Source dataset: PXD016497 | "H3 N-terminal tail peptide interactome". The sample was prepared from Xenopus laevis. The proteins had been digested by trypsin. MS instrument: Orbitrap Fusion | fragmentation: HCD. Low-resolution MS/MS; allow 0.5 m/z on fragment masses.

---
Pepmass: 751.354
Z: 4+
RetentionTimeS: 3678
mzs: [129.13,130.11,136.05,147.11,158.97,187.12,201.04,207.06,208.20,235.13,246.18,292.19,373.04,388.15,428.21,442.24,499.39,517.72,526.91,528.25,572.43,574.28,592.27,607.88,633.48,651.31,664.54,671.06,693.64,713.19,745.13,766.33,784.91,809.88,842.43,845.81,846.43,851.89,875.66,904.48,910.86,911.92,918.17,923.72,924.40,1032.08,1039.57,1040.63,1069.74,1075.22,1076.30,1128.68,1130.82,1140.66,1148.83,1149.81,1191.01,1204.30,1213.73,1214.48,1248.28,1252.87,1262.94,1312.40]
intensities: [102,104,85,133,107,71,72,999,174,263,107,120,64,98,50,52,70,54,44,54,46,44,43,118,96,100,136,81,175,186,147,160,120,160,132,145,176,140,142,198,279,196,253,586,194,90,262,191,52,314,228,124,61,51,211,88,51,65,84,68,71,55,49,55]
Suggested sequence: SFGSAQEFAWAHDSSEYAIRESNSVVK - 99%
Molecular formula: C132H192N36O45
Backbone bonds with an ion: 11 of 26
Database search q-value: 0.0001
Precursor neutral mass: 3001.387 Da
Order not fixed by the main ion series: S1-F2, A5-E7, W10-A11, S14-V25
What each peak is: 129.13 [y1-H2O]; 130.11 [y1-NH3]; 136.05 [imm(Y)]; 147.11 [y1]; 158.97 [imm(W)]; 207.06 [a2]; 235.13 [b2]; 246.18 [y2]; 292.19 [b3]; 528.25 [y5-H2O]; 607.88 [y16^3]; 633.48 [y6 or y11^2]; 693.64 [y18^3]; 766.33 [y20^3]; 784.91 [y14^2]; 842.43 [y15^2]; 851.89 [y22^3 or b23-H2O^3]; 875.66 [y23^3]; 904.48 [y24^3]; 910.86 [y16^2]; 923.72 [y25^3]; 1039.57 [y18^2]; 1075.22 [y19^2]; 1148.83 [y20^2]; 1204.30 [y21-H2O^2]